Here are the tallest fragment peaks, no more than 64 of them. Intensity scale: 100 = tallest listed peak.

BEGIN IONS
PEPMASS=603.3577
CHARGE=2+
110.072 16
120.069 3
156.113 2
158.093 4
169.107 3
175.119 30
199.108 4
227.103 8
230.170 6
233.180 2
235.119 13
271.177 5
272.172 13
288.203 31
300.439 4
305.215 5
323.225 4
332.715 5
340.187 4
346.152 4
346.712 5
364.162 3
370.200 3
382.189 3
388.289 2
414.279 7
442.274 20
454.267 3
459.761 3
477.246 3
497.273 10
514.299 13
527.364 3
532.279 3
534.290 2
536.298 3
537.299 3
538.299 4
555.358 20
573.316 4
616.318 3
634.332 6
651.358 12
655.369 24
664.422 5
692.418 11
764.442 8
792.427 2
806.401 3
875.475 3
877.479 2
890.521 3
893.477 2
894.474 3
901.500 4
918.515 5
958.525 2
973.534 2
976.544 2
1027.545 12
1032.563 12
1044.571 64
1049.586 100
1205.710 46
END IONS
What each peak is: y1 +R at 175.119 | y2 +L at 288.203 | y4 +PE at 514.299 | y5 +H at 651.358 | y6 +I at 764.442 | b1 +(tmtpro)-H at 442.274 | b2 +I at 555.358 | b3 +H at 692.418 | b5 +PE at 918.515 | b5++ at 459.761 | y1-NH3 at 158.093 | y2-NH3 at 271.177 | y4-NH3 at 497.273 | y5-NH3 at 634.332 | a1 at 414.279 | a2 at 527.364 | a3 at 664.422 | a5 at 890.521 | parent at 1205.710 | internal PEL at 340.187 | internal HPE-H2O at 346.152 | internal HPE at 364.162 | internal IHPE at 477.246 | imm(H) at 110.072 | intact tag at 305.215
Hits:
1. (tmtpro)-HIHPELR 0.95
Modifications: a TMTpro tag on the N-terminus; Formula: C48[13C]7H89N15[15N]2O13; Calculated monoisotopic mass: 1204.7001 Da; Error: +0.6 ppm; Explained intensity: 45%; Bond coverage: 5 of 6

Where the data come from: Species of origin: Homo sapiens. Digest: trypsin. These spectra were measured on Q Exactive HF-X. Where isotope peaks gave a fragment's charge, it was converted to its singly charged m/z.